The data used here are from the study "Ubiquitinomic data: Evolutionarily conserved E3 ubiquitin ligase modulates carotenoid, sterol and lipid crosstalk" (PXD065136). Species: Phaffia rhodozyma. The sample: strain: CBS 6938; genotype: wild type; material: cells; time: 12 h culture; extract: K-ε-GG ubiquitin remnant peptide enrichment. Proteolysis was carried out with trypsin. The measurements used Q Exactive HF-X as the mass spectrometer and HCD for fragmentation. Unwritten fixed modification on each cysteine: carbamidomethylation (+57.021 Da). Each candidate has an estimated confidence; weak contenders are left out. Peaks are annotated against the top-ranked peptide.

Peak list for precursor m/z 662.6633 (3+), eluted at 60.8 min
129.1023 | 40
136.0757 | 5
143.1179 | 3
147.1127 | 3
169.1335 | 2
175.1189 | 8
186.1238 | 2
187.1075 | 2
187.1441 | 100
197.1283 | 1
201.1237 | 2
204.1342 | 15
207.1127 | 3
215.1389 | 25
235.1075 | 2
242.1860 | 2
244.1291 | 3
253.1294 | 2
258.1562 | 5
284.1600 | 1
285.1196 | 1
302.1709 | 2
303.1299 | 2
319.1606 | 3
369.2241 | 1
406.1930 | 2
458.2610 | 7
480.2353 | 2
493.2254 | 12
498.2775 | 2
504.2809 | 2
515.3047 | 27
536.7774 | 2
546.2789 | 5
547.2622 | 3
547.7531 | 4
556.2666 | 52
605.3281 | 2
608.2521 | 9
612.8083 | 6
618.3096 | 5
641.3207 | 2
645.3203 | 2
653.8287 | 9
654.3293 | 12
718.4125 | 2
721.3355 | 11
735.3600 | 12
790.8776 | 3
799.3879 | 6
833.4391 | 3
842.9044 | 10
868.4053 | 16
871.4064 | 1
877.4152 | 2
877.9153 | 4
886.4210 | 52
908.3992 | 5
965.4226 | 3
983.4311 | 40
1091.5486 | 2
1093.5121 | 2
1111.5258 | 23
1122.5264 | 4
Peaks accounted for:
175.1189  y1
515.3047  y4
258.1562  y4++
480.2353  y9++
536.7774  y10++
618.3096  y11++
653.8287  y12++
735.3600  y13++
799.3879  y14++
842.9044  y15++
886.4210  y16++
215.1389  b2
302.1709  b3
498.2775  y4-NH3
871.4064  y8-NH3
645.3203  y12-NH3++
790.8776  y14-NH3++
877.4152  y16-H2O++
877.9153  y16-NH3++
197.1283  b2-H2O
284.1600  b3-H2O
187.1441  a2
201.1237  int. LS
207.1127  int. YA-CO
235.1075  int. YA
285.1196  int. SSQ-H2O
303.1299  int. SSQ
136.0757  Imm-Y
654.3293  y12++ 13C
Proposed peptide: TLSSQYAYLASNGDPSRR
Estimated probability: 0.99
Other possibilities: none found
Modified residues: none | Chemical formula: C84H132N26O30 | Calculated mass: 1984.9603 Da | Explained intensity: 51% | Backbone bonds with an ion: 10 of 17 | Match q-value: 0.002 | Protein match: Vacuolar H-ATPase V1 sector, subunit C (A0A0F7SUN0) | Position in protein: 345-362 | Organism: Phaffia rhodozyma | Measured neutral mass: 1984.968 Da | Residues the ladder does not order: T1-L2, A10-D14, P15-R17